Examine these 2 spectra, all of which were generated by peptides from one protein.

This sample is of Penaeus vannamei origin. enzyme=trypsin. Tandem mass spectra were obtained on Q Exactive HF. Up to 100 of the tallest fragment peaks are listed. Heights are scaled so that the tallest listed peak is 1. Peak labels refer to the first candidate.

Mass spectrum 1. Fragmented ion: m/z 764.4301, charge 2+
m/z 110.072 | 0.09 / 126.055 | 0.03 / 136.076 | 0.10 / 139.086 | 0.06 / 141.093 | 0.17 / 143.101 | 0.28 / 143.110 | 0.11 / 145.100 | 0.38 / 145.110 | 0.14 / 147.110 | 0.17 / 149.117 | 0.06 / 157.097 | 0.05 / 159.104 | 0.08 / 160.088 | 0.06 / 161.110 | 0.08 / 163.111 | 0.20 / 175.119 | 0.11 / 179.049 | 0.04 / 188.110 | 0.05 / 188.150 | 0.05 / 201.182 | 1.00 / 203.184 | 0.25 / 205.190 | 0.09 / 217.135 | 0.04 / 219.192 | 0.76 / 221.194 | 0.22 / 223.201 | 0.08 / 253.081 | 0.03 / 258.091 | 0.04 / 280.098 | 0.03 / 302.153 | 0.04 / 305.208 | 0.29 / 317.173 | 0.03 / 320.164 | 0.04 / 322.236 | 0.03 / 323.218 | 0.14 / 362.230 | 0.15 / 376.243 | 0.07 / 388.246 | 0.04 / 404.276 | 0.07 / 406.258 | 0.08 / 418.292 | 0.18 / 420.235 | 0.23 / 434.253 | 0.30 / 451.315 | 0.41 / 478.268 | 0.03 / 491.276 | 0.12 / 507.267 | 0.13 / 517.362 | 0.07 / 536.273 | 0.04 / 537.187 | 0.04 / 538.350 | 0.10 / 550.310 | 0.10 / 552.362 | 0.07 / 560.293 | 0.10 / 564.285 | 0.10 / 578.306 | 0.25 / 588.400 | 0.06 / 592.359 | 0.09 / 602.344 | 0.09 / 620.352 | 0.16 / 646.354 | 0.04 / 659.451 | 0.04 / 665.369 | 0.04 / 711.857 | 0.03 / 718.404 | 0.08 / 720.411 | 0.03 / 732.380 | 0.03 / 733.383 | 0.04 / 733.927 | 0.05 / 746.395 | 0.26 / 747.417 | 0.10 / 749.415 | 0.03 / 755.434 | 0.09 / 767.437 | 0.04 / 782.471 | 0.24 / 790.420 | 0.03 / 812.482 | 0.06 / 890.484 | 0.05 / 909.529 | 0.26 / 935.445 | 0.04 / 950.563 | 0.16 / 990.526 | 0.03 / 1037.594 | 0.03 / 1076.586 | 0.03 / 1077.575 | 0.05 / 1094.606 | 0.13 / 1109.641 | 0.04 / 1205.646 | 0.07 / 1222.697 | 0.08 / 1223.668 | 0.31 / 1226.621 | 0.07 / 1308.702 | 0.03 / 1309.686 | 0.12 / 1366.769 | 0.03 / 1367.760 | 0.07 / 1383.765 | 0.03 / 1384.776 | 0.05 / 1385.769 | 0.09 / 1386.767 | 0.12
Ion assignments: y1 451.315; y2 538.350; y4 782.471; y6 950.563; y7 1037.594; y8 1094.606; b1 434.253; b2 491.276; b3 578.306; b5 746.395; b7 990.526; y8-H2O 1076.586; y8-NH3 1077.575; b3-H2O 560.293; a1 406.258; a3 550.310; a5 718.404; parent-H2O++ 755.434
Matches:
1. (itraq8)-EGSPAPFSK(itraq8) 99%

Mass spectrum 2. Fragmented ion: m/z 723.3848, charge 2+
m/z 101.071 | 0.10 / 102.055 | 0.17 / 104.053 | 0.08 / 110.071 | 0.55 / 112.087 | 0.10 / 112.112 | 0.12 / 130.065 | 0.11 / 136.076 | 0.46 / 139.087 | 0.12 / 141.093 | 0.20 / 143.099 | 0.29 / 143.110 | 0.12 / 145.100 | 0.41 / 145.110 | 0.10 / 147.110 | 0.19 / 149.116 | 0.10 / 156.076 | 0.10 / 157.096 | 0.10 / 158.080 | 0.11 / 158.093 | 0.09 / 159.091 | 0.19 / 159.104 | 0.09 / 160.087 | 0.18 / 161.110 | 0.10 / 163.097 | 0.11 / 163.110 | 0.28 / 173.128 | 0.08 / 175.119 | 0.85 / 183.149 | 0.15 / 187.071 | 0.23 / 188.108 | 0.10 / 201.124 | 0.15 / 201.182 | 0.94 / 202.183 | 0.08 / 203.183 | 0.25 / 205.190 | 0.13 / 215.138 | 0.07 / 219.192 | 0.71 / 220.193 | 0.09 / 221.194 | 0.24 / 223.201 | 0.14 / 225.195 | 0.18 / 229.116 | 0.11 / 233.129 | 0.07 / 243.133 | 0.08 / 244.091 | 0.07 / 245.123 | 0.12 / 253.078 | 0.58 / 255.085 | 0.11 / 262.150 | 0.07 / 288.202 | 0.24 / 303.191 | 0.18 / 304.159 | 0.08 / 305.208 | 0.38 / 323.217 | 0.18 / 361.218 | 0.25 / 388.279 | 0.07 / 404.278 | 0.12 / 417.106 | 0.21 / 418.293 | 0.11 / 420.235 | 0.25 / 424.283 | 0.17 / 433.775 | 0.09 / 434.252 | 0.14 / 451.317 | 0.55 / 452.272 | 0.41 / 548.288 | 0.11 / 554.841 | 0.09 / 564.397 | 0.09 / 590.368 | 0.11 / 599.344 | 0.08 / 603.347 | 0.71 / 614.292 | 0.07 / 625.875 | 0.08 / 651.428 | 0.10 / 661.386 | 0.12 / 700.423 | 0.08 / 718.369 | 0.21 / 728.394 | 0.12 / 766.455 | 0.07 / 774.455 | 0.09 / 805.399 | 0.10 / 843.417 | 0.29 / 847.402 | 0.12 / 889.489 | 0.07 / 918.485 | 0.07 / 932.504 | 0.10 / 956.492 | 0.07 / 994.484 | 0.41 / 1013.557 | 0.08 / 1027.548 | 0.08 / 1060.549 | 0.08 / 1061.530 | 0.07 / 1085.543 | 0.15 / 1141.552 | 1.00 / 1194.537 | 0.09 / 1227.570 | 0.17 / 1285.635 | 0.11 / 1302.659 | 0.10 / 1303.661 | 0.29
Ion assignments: y1 175.119; y2 262.150; y3 361.218; y5 603.347; y6 718.369; y7 847.402; y8 994.484; b2 599.344; b3 728.394; b4 843.417; b5 956.492; b6 1085.543; y1-NH3 158.093; y2-NH3 245.123; a1 424.283; imm(E) 102.055; imm(R-NH3) 112.087
Matches:
1. (itraq8)-FFEDLEVSR 99%

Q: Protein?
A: Smoothelin domain-containing protein (C7M84_000069, A0A3R7PSG3).